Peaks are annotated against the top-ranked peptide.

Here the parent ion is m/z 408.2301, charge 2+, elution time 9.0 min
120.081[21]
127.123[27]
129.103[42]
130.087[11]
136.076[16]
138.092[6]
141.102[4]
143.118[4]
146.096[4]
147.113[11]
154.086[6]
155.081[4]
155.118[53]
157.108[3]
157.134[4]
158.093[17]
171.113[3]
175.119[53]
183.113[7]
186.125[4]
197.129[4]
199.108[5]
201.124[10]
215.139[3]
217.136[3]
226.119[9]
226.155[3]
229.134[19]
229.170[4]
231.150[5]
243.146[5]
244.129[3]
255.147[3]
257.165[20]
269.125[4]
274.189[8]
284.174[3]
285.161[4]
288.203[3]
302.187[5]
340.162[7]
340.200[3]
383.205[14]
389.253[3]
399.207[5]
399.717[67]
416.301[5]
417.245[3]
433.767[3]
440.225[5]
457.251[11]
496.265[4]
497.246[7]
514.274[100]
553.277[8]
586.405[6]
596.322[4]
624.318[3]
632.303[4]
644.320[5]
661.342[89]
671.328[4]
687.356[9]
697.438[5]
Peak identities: [(175.119, "y1 +R"), (457.251, "y5"), (514.274, "y6 +G"), (661.342, "y7 +F"), (155.118, "b1 +(+26)-K"), (302.187, "b2 +F"), (157.108, "y1-H2O"), (158.093, "y1-NH3"), (383.205, "y4-NH3"), (440.225, "y5-NH3"), (497.246, "y6-NH3"), (644.320, "y7-NH3"), (284.174, "b2-H2O"), (285.161, "b2-NH3"), (399.207, "b4-NH3"), (553.277, "b6-NH3"), (624.318, "b7-NH3"), (127.123, "a1"), (274.189, "a2"), (399.717, "precursor-NH3^2"), (155.081, "GP internal"), (226.119, "PGA internal"), (269.125, "GGPG internal"), (120.081, "immonium F")]
Best match: (+26)-KFGGPGAR
Confidence: strong
Theoretical neutral mass: 814.4450 Da; Backbone bonds with an ion: 4 of 7; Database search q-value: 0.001; Neutral mass: 814.446 Da

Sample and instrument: Organism(s): Homo sapiens. The sample: strain: Panc-1; material: pancreatic ductal adenocarcinoma cells; treatment: pull-down with bait Flag-PAI-1; extract: anti-Flag immunoprecipitate. Cleavage enzyme: trypsin. MS2 spectra: HCD, acquired on Q Exactive Plus.